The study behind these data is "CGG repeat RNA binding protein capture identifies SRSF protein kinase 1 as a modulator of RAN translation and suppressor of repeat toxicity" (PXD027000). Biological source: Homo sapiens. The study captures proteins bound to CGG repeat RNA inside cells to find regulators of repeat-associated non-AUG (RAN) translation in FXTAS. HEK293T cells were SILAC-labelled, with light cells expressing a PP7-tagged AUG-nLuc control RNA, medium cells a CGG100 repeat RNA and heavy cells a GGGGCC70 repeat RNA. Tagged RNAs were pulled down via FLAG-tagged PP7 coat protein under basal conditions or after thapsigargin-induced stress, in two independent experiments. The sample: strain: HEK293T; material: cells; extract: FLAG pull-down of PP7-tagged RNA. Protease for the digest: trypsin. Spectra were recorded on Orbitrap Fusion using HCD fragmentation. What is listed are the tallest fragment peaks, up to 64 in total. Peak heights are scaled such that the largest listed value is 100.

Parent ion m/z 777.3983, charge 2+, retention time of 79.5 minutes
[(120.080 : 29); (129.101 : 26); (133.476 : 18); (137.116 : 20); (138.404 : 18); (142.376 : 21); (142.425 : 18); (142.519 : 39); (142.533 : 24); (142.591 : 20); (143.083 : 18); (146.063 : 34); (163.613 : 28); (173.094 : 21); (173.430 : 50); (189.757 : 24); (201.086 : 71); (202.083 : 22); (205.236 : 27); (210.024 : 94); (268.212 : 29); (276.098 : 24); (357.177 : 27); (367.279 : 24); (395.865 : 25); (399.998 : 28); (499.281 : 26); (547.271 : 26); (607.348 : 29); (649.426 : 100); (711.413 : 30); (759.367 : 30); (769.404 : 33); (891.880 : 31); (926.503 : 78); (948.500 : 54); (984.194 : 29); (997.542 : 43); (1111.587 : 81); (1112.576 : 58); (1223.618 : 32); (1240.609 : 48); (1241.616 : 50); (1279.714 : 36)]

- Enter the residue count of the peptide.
  Its length is 14 residues.

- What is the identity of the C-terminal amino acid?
  Residue: lysine (K).

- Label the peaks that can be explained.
  y1-H2O+ (137.116), a2+ (173.094), b2+ (201.086), y2+ (268.212), int LEN (357.177), y3+ (367.279), y9++ (499.281), y6+ (711.413), y8+ (926.503), y9+ (997.542), y10+ (1111.587), y11-NH3+ (1223.618)

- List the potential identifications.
  EALENANTNTEVLK[Label:13C(6)15N(2)] [99%]

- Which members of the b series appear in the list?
  b2.

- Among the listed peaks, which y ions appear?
  y2, y3, y6, y8, y9 and y10.

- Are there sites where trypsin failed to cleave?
  No site was missed.

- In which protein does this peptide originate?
  Charged multivesicular body protein 4b (CHMP4B, Q9H444), residues 94 to 107.